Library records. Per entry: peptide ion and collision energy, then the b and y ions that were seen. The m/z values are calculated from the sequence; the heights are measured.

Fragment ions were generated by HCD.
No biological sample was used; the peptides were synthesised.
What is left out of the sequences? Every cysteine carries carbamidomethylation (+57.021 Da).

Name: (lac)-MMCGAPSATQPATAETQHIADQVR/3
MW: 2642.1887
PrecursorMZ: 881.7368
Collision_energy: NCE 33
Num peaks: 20
175.119 13 y1
274.187 4 y2
402.246 32 y3
517.273 7 y4
588.310 27 y5
598.805 2 y10²⁺
634.323 3 y11²⁺
684.847 6 y12²⁺
701.394 13 y6
720.365 4 y13²⁺
768.892 59 y14²⁺
838.453 22 y7
883.445 80 y16²⁺
966.512 9 y8
1067.559 19 y9
1196.602 21 y10
1267.639 23 y11
1368.687 21 y12
1439.724 9 y13
1536.776 100 y14

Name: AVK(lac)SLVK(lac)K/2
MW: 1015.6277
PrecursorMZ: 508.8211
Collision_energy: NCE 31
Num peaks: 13
147.113 39 y1
171.113 38 b2
347.229 45 y2
371.229 22 b3
423.768 44 y6²⁺
446.297 24 y3
458.261 5 b4
473.303 10 y7²⁺
559.381 24 y4
571.345 6 b5
646.413 100 y5
670.413 1 b6
846.529 68 y6

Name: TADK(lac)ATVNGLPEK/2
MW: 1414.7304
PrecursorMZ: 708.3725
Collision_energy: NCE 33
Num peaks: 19
147.113 29 y1
173.092 16 b2
276.155 8 y2
288.119 8 b3
329.182 3 y6²⁺
373.208 100 y3
486.292 2 y4
488.235 10 b4
543.314 9 y5
559.272 6 b5
564.817 1 y10²⁺
622.330 1 y11²⁺
657.357 18 y6
756.425 13 y7
857.473 31 y8
928.510 44 y9
930.453 2 b9
1128.626 9 y10
1243.653 12 y11

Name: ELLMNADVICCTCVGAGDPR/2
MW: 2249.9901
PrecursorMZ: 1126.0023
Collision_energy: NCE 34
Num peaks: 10
175.119 23 y1
243.134 11 b2
272.172 100 y2
356.218 5 b3
444.220 3 y4
572.279 6 y6
1092.456 6 y10
1252.487 10 y11
1365.571 9 y12
1579.666 4 y14

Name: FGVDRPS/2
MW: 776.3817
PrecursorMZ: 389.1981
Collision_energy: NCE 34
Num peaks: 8
203.103 20 y2
205.097 11 b2
288.150 1 b5²⁺
359.204 23 y3
474.231 28 y4
573.299 25 y5
575.294 1 b5
630.321 100 y6

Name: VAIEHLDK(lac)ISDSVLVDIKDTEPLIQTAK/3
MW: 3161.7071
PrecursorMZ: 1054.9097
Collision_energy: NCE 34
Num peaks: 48
147.113 36 y1
171.113 17 b2
218.150 23 y2
284.197 10 b3
319.198 43 y3
413.239 9 b4
447.256 35 y4
489.766 24 b8²⁺
546.308 7 b9²⁺
550.298 46 b5
560.340 24 y5
589.824 8 b10²⁺
622.348 17 y11²⁺
647.338 14 b11²⁺
663.382 39 b6
678.890 13 y12²⁺
690.854 24 b12²⁺
736.404 8 y13²⁺
770.477 100 y7
778.409 29 b7
785.938 11 y14²⁺
796.930 6 b14²⁺
846.464 7 b15²⁺
899.520 13 y8
978.525 74 b8
1000.567 33 y9
1036.560 14 y19²⁺
1082.081 7 b19²⁺
1091.609 76 b9
1093.102 10 y20²⁺
1115.594 93 y10
1178.642 13 b10
1197.126 12 b21²⁺
1243.689 54 y11
1250.673 12 y22²⁺
1293.668 40 b11
1307.215 10 y23²⁺
1356.773 18 y12
1358.736 7 b24²⁺
1380.701 56 b12
1471.800 48 y13
1479.769 18 b13
1570.869 23 y14
1592.853 22 b14
1683.953 10 y15
1691.921 20 b15
1806.948 18 b16
1920.032 8 b17

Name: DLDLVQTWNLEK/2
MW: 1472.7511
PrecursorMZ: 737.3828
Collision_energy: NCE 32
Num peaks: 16
147.113 24 y1
229.118 65 b2
276.155 31 y2
344.145 100 b3
389.239 12 y3
457.229 26 b4
503.282 9 y4
556.298 13 b5
689.362 22 y5
785.404 2 b7
790.409 5 y6
918.468 32 y7
971.483 2 b8
1017.536 14 y8
1085.526 5 b9
1245.647 4 y10